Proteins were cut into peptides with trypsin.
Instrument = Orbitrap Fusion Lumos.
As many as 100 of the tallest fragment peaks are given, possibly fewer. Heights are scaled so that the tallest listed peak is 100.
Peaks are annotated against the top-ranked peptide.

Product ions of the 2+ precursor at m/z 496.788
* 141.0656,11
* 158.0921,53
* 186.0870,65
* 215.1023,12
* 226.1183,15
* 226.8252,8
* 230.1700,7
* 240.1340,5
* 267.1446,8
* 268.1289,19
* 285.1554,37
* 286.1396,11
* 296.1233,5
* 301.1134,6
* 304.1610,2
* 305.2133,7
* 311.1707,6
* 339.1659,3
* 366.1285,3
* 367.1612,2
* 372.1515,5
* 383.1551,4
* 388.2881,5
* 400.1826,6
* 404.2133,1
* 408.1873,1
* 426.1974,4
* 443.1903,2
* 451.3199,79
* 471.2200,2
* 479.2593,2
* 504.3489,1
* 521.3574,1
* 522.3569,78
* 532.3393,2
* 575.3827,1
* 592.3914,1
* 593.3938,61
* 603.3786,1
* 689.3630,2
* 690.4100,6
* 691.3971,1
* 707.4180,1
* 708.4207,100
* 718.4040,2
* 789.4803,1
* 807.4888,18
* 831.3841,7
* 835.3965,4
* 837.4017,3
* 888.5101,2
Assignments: 158.09 a(2), 186.09 b(2), 215.10 int VD, 267.14 b(3)-18, 268.13 b(3)-17, 285.16 b(3), 286.14 int AVD, 305.21 tag ion, 383.16 b(4)-17, 400.18 b(4), 451.32 y(1), 471.22 b(5), 504.35 y(2)-18, 522.36 y(2), 575.38 y(3)-18, 593.39 y(3), 690.41 y(4)-18, 691.40 y(4)-17, 708.42 y(4), 789.48 y(5)-18, 807.49 y(5)
Peptide: NAVDAAK(tmtpro)
How sure: 98%
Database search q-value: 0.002 | Measured neutral mass: 991.561 Da | Residues whose order the peaks leave open: N1-A2